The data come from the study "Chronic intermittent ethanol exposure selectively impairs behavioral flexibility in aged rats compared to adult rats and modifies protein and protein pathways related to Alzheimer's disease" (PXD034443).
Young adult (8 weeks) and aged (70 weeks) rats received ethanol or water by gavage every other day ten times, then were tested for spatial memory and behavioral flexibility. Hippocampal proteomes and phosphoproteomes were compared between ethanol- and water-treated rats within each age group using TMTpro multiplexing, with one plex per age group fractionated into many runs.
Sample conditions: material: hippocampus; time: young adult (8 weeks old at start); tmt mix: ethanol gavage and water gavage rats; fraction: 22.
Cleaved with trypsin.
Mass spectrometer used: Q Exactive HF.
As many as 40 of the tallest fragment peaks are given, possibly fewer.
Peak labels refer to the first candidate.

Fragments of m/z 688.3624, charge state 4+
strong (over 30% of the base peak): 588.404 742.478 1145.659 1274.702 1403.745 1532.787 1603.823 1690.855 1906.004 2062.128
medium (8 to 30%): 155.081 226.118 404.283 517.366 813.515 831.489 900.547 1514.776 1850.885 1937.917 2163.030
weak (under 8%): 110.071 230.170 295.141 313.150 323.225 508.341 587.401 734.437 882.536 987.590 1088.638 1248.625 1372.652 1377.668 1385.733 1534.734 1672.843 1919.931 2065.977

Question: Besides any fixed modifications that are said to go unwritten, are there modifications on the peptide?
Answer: Yes. Mods: a TMTpro tag on the N-terminus, carbamidomethylation on C8 and a TMTpro tag on K21.

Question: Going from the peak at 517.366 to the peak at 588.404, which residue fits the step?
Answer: Observed difference: 71.038. Matching residue: alanine (A). Residue mass: 71.037.

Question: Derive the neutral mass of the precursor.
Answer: The m/z less the proton mass (1.00728), all multiplied by 4, is 2749.420 Da.

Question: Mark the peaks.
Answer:
508.34: y2
734.44: y4
831.49: y5
987.59: y6
1088.64: y7
1145.66: y8
1274.70: y9
1403.75: y10
1532.79: y11
1603.82: y12
1690.86: y13
1850.89: y14
1937.92: y15
2065.98: y17
2163.03: y18
404.28: b1
517.37: b2
588.40: b3
742.48: b5
813.52: b6
900.55: b7
1919.93: b16
1385.73: y10-H2O
1514.78: y11-H2O
1672.84: y13-H2O
882.54: b7-H2O
155.08: internal PG
226.12: internal APG
313.15: internal PGAS

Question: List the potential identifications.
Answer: [TMTpro]-VLAPGASC[Carbamidomethyl]SAEEEGTRPPEGK[TMTpro]
ID confidence: near certain

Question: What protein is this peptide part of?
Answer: Rab11 family-interacting protein 5 (Rab11fip5, A0A0G2K1W1), residues 411 to 431.